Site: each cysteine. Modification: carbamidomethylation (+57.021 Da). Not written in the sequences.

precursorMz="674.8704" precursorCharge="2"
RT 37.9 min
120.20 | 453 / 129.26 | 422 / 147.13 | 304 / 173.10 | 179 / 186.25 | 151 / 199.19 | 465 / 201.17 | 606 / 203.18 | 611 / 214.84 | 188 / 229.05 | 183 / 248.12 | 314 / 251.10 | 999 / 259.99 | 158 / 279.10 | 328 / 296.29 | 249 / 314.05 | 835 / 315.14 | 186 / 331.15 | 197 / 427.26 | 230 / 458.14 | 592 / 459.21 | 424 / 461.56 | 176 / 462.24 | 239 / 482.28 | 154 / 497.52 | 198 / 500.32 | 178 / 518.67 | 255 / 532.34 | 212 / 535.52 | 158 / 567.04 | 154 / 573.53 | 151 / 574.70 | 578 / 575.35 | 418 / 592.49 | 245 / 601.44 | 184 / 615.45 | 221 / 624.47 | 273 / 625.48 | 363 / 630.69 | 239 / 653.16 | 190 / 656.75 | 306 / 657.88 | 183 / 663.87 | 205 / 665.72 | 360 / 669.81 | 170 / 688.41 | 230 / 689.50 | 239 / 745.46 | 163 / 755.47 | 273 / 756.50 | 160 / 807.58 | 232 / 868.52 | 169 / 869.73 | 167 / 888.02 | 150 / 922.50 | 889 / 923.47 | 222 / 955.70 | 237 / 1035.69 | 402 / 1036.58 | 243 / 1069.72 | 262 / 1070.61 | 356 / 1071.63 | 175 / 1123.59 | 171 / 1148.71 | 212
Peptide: AEIIDTSKLSGSK (very likely)
Calculated mass: 1347.7246 Da
Intensity explained: 34%
Backbone bonds with an ion: 5 of 12
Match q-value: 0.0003
Protein match: Transcription elongation factor GreA (greA, A0A1S1P4F8)
Species: Methylorubrum extorquens
Measured neutral mass: 1347.726 Da
Interpreted peaks:
129.26: y1-H2O
147.13: y1
173.10: a2
201.17: b2
296.29: b3-H2O
314.05: b3
427.26: b4
574.70: y11 2+
601.44: y6-H2O
665.72: precursor-H2O 2+
688.41: y7-H2O
807.58: y8
922.50: y9
923.47: y9 isotope
1035.69: y10
1036.58: y10 isotope
1148.71: y11

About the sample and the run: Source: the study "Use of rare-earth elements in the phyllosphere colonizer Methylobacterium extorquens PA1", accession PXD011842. The specimen is from Methylorubrum extorquens PA1. Digest: trypsin. The fragmentation method was HCD, and the measurements were made on Orbitrap Fusion. The fragment scans are low resolution (about ±0.5 m/z).